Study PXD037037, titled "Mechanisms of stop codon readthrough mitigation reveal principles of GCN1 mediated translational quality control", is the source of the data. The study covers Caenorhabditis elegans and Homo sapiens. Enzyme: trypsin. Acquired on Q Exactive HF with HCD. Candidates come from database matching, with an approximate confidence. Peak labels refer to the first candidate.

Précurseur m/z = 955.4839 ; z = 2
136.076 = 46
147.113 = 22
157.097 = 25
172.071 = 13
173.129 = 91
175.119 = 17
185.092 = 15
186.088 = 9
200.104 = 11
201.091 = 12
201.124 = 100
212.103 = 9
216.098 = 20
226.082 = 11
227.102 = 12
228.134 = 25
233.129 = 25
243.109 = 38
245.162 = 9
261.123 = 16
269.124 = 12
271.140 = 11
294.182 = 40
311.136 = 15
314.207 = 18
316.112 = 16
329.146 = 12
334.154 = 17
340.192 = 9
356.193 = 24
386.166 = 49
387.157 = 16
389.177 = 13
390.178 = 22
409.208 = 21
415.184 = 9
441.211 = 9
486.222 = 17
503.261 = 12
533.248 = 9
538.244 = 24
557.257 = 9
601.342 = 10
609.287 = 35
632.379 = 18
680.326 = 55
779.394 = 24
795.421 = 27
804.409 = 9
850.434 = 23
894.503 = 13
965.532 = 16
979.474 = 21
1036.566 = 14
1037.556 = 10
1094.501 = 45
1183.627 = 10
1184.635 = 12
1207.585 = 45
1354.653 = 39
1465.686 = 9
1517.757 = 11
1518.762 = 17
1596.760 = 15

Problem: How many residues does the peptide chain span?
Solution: It has 17 residues.

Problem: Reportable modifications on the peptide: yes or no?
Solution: None.

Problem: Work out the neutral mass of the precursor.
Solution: Result 1908.953 Da; calc: (m/z − 1.00728) × 2.

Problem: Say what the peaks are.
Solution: 147.113 [y1 +K]; 294.182 [y2 +F]; 409.208 [y3 +D]; 609.287 [y5 +AE]; 680.326 [y6 +A]; 779.394 [y7 +V]; 850.434 [y8 +A]; 979.474 [y9 +E]; 1094.501 [y10 +D]; 1207.585 [y11 +L]; 1354.653 [y12 +F]; 1596.760 [y14 +NQ]; 201.124 [b2 +TV]; 314.207 [b3 +I]; 1465.686 [y13-NH3]; 173.129 [a2]; 228.134 [int IN]; 243.109 [int NQ]; 316.112 [int DEA]; 356.193 [int INQ]; 390.178 [int NQF]; 415.184 [int DEAV]; 503.261 [int INQF]

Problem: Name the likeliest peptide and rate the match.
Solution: TVINQFLDEAVAAEDFK (high)

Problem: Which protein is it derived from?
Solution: Protein phosphatase ppm-1.A (ppm-1.A, Q19775, Caenorhabditis elegans), residues 404 to 420.

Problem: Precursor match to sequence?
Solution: The m/z calculates to 955.4807, so the error is +3.3 ppm.